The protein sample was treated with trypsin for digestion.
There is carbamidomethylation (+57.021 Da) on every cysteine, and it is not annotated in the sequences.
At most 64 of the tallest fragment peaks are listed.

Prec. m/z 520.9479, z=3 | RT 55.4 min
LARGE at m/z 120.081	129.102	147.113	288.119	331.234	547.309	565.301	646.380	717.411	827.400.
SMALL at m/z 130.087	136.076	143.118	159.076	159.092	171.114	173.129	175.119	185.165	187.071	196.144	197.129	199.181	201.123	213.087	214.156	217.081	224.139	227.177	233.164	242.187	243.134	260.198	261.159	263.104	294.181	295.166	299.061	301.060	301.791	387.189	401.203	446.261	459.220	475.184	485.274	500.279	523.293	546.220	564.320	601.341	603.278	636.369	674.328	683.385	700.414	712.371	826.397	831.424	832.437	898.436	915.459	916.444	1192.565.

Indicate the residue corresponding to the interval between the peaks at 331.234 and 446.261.
The residue matching the gap of 115.027 is aspartate (D), residue mass 115.027.

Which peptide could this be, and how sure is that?
QLKPDFDAVTDALK
Reliability: 0.99
Competing matches: n/a

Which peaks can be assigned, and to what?
120.081 is immonium F | 129.102 is y1-H2O | 130.087 is y1-NH3 | 143.118 is int(AV-CO) | 147.113 is y1 | 159.076 is int(DA-CO) | 171.114 is int(AV) | 173.129 is int(VT-CO) | 187.071 is int(DA) | 201.123 is int(VT) | 213.087 is int(PD) | 214.156 is a2 | 217.081 is int(TD) | 224.139 is b2-H2O | 242.187 is y2-H2O | 260.198 is y2 | 263.104 is int(DF) | 288.119 is int(TDA) | 331.234 is y3 | 387.189 is int(DAVT) | 401.203 is int(TDAL) | 446.261 is y4 | 475.184 is int(PDFD) | 546.220 is int(PDFDA) | 547.309 is y5 | 564.320 is b5-H2O | 565.301 is b5-NH3 | 646.380 is y6 | 712.371 is b6-NH3 | 717.411 is y7 | 827.400 is b7-NH3 | 832.437 is y8 | 898.436 is b8-NH3 | 915.459 is b8